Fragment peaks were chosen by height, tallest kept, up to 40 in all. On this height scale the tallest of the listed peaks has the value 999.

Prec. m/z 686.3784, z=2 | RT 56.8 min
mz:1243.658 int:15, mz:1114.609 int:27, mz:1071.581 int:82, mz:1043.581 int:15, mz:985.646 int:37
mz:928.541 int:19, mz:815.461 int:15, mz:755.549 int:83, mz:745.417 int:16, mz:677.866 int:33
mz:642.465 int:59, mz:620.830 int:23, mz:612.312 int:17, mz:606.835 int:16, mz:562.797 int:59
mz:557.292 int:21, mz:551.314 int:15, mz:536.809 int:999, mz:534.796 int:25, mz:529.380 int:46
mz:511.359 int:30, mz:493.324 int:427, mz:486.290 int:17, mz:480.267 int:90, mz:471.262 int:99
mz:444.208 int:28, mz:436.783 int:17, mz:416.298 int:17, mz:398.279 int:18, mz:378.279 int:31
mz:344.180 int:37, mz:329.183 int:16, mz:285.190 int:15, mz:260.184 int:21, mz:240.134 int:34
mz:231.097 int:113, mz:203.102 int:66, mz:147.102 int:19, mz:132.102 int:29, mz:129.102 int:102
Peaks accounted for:
132.102 y1+
815.461 y7+
928.541 y8+
1043.581 y9+
1114.609 y10+
1243.658 y11+
329.183 b3+
444.208 b4+
557.292 b5+
620.830 b11++
240.134 b2-H2O+
612.312 b11-NH3++
677.866 p-NH3++
Putative peptide: KEADIEKLNQAL, 90%
Modifications: none; Bond coverage: 6 of 11; Protein: Sperm-associated antigen 5 (SPAG5, Q96R06); Protein's organism: Homo sapiens; Observed mass: 1370.742 Da; Order not fixed by the main ion series: E6-A11

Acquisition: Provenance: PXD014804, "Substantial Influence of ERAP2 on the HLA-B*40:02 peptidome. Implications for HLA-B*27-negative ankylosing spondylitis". Sampled organism(s): Homo sapiens. Conditions of this sample: strain: HMy2.C1R transfected with HLA-B*40:02; material: B lymphoblastoid cells; extract: HLA class I-bound peptides (W6/32 immunoaffinity, acid elution). No protease was added before measurement. The mass spectrometer used was Q Exactive, with HCD as the fragmentation method.